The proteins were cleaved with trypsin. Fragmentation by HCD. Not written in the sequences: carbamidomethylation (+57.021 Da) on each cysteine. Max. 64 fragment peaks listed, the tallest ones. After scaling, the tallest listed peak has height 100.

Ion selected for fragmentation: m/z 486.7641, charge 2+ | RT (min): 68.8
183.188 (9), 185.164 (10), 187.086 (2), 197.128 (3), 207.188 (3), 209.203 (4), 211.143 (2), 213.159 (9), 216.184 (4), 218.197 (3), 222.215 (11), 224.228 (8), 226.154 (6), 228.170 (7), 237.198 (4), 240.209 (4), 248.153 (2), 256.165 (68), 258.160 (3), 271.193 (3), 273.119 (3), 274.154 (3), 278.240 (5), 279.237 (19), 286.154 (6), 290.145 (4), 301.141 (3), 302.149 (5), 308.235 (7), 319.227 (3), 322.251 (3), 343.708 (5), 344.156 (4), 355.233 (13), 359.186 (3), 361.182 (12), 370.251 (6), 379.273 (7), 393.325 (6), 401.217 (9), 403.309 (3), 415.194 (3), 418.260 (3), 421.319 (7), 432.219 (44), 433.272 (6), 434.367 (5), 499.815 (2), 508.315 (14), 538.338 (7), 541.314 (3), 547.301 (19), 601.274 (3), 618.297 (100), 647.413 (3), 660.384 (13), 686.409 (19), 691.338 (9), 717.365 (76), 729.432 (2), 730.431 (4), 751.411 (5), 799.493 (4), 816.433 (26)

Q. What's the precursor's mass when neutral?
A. Subtract 1.00728 from the m/z and multiply the result by 2: 971.514 Da.

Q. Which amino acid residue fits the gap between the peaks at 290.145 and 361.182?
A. The residue matching the gap of 71.037 is alanine (A), residue mass 71.037.

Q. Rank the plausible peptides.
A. (+43.01)-LVVWAADR (prob. 99%)

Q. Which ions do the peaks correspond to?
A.
290.145: y_2
361.182: y_3
432.219: y_4
618.297: y_5
717.365: y_6
359.186: y_6(2+)
816.433: y_7
256.165: b_2
355.233: b_3
541.314: b_4
273.119: y_2-NH3
344.156: y_3-NH3
415.194: y_4-NH3
601.274: y_5-NH3
301.141: y_5-NH3(2+)
228.170: a_2
258.160: int(VW-CO)
286.154: int(VW)